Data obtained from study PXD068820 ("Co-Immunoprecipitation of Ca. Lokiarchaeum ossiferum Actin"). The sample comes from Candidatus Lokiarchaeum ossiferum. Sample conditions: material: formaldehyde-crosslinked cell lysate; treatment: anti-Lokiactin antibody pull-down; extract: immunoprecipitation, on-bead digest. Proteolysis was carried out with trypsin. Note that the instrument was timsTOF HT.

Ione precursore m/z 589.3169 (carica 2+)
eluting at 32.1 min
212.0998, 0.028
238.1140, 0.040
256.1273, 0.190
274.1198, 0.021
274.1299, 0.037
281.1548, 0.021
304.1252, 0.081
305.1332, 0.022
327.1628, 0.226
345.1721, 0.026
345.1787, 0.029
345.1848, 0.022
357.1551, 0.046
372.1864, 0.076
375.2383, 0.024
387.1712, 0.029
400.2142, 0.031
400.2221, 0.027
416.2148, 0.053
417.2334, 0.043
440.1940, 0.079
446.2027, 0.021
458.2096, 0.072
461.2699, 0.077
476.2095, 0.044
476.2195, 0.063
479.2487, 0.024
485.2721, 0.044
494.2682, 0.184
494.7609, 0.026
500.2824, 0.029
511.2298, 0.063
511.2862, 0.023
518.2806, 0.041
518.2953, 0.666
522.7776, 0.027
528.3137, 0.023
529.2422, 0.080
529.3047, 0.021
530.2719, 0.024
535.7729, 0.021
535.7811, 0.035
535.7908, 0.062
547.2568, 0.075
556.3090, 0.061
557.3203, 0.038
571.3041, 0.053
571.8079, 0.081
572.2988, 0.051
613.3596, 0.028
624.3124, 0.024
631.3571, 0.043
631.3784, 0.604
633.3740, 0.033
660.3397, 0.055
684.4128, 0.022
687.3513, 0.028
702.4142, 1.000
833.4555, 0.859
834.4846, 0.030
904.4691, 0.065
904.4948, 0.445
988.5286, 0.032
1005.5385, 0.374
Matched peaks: [(461.2699, "y4"), (518.2953, "y5"), (631.3784, "y6"), (702.4142, "y7"), (833.4555, "y8"), (417.2334, "y8 2+"), (904.4948, "y9"), (1005.5385, "y10"), (345.1787, "b4"), (476.2195, "b5"), (547.2568, "b6"), (660.3397, "b7"), (500.2824, "y5-H2O"), (684.4128, "y7-H2O"), (494.2682, "y10-H2O 2+"), (494.7609, "y10-NH3 2+"), (256.1273, "b3-H2O"), (327.1628, "b4-H2O"), (458.2096, "b5-H2O"), (529.2422, "b6-H2O"), (372.1864, "IGSN internal")]
Best hit: ATTAMAIGSNIK [near certain, 99%]
Molecular formula: C49H88N14O17S
Theoretical neutral mass: 1176.6173 Da
Matched intensity: 76%
Measured neutral mass: 1176.619 Da
Order taken from the database: A1-T2, S9-K12